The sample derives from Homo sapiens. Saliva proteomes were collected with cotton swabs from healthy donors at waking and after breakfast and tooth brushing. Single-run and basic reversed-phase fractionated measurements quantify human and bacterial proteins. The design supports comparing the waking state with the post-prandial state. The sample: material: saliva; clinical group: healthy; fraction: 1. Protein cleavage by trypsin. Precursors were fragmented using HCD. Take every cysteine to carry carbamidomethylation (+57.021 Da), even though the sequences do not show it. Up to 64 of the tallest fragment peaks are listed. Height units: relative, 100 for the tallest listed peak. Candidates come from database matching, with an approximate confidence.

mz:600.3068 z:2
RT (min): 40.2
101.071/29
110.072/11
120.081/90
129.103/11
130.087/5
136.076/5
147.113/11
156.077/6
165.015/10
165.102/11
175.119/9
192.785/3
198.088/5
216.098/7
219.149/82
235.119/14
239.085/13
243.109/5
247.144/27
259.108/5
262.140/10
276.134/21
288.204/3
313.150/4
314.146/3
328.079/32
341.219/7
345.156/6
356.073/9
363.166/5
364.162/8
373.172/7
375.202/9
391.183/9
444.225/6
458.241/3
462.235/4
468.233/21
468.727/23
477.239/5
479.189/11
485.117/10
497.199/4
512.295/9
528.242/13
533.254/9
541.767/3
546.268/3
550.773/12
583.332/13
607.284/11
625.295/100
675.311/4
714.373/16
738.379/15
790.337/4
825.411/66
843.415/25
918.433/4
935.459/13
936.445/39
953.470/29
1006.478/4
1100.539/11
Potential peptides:
- VFQSLPHEN[Deamidated]K: 99%
Mods: deamidation on N9
Theoretical neutral mass: 1198.5982 Da
Protein match: Cystatin-B (CSTB, P04080)
Protein's organism: Homo sapiens
Peak labels: 625.295 is y5; 120.081 is F immonium; 219.149 is a2; 825.411 is y7; 936.445 is y8-NH3; 953.470 is y8; 101.071 is Q immonium; 247.144 is b2; 468.727 is y8-NH3++; 276.134 is internal FQ; 468.233 is y8-H2O++; 738.379 is y6; 235.119 is internal PH; 528.242 is y4; 935.459 is y8-H2O; 550.773 is y9++; 607.284 is y5-H2O; 147.113 is y1; 129.103 is y1-H2O; 1100.539 is y9; 479.189 is internal PHEN[Deamidated]; 110.072 is H immonium; 262.140 is y2; 391.183 is y3; 375.202 is b3; 364.162 is internal PHE; 373.172 is y3-H2O; 216.098 is internal QS; 444.225 is b4-H2O; 345.156 is internal FQS-H2O; 130.087 is y1-NH3; 477.239 is y8++; 198.088 is internal QS-H2O; 363.166 is internal FQS; 313.150 is y5++; 462.235 is b4; 541.767 is y9-H2O++